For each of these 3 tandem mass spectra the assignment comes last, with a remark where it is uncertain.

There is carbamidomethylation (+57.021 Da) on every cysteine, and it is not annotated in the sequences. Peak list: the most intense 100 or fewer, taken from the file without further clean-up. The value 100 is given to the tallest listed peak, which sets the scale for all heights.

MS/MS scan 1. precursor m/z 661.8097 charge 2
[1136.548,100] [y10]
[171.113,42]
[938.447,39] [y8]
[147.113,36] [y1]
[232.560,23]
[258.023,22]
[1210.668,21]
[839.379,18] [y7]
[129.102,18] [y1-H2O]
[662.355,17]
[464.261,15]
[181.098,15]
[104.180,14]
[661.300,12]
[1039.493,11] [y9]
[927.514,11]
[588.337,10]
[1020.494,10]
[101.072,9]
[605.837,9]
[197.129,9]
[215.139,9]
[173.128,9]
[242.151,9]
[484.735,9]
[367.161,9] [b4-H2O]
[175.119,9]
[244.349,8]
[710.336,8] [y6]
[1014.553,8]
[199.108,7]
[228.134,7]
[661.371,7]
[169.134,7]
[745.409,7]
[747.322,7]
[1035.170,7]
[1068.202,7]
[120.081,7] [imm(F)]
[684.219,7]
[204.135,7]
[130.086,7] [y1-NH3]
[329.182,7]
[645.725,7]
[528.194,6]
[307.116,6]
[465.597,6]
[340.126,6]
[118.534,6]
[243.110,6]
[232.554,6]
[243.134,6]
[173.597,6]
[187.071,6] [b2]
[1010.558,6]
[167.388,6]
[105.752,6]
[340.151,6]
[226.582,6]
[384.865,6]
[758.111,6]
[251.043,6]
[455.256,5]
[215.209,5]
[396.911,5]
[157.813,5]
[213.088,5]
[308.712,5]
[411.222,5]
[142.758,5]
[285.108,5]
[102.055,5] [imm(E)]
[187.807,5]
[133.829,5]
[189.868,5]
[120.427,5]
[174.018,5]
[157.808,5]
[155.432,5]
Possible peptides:
  ADPTVESEEAFK	high, 99%
Mods: none
Explained intensity: 32%
Protein: Mortality factor 4-like protein 2 (Morf4l2, Q9R0Q4)
Organism: Mus musculus
Measured neutral mass: 1321.605 Da

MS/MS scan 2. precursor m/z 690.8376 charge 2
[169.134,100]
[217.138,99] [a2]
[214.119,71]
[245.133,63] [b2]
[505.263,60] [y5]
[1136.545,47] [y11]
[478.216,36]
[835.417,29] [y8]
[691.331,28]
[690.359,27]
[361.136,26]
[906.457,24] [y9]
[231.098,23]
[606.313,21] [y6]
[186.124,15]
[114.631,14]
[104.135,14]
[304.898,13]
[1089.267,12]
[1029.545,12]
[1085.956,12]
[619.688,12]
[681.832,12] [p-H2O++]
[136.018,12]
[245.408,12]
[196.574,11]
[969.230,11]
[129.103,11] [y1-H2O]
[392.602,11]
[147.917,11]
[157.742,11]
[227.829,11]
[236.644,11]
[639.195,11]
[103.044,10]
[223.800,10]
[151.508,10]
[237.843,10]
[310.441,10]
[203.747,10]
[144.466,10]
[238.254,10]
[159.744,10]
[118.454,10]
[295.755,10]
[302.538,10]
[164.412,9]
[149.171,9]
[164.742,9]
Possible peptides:
  LMTEATQTPSSSK	fairly high, 90%
Mods: none
Explained intensity: 35%
Protein: Nucleolar and spindle-associated protein 1 (Nusap1, Q9ERH4)
Organism: Mus musculus
Measured neutral mass: 1379.661 Da

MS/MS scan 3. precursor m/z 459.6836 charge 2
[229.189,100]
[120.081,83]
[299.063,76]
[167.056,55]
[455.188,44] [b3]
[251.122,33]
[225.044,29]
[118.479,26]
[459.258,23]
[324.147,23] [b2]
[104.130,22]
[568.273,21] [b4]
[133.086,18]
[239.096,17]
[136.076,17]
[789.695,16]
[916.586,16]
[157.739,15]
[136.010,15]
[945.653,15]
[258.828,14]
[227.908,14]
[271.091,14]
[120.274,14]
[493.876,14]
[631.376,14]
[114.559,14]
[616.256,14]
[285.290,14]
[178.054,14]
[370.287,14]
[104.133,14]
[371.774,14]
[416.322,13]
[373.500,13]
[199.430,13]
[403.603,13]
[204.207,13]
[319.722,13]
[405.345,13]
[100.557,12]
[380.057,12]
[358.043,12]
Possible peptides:
  WHMLCDG	medium, 75%
Measured neutral mass: 917.353 Da

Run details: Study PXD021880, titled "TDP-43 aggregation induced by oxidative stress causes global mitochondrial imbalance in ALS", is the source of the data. Taxonomy: Mus musculus. Peptides were produced with trypsin as the protease. Measurements were performed with Q Exactive HF as the instrument. The peak lists were processed by MaxQuant, which moves fragments of known charge to their 1+ m/z.